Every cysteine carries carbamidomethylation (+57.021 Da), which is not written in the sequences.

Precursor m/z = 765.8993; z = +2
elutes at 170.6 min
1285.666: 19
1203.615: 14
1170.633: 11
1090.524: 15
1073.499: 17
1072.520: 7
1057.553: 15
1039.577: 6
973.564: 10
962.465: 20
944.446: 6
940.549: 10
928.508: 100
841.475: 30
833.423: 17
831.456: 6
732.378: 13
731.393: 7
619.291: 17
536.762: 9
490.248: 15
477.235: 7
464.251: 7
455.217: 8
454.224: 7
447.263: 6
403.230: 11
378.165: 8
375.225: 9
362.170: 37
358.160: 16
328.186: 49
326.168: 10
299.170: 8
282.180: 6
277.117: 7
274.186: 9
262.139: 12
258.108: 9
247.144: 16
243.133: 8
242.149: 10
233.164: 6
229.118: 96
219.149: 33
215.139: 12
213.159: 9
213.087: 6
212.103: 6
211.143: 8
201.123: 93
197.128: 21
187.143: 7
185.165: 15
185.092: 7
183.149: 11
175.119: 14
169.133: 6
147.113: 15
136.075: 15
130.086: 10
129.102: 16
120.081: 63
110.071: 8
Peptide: DIVIQETIEDIDK
ID confidence: 0.99
Mods: none; Monoisotopic mass: 1529.7825 Da; Mass error: +1.0 ppm; Explained intensity: 51%; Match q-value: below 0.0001; Taxon: Danio rerio; Measured neutral mass: 1529.784 Da
Peaks accounted for: 129.102: y1-H2O+, 130.086: y1-NH3+, 147.113: y1+, 185.165: internal IV-CO, 187.143: internal TI-CO, 197.128: internal TI-H2O, 201.123: a2+, 213.159: internal IV, 215.139: internal TI, 229.118: b2+, 242.149: internal IQ, 243.133: internal IE, 258.108: internal QE, 262.139: y2+, 328.186: b3+, 358.160: internal IED, 375.225: y3+, 490.248: y4+, 536.762: y9-H2O++, 619.291: y5+, 732.378: y6+, 833.423: y7+, 944.446: y8-H2O+, 962.465: y8+, 1072.520: y9-H2O+, 1073.499: y9-NH3+, 1090.524: y9+, 1203.615: y10+

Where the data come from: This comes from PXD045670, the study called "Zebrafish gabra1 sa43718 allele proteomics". The sample was obtained from Danio rerio. Conditions of this sample: material: whole brain homogenate. Peptides were generated by digestion with trypsin. MS instrument: Q Exactive.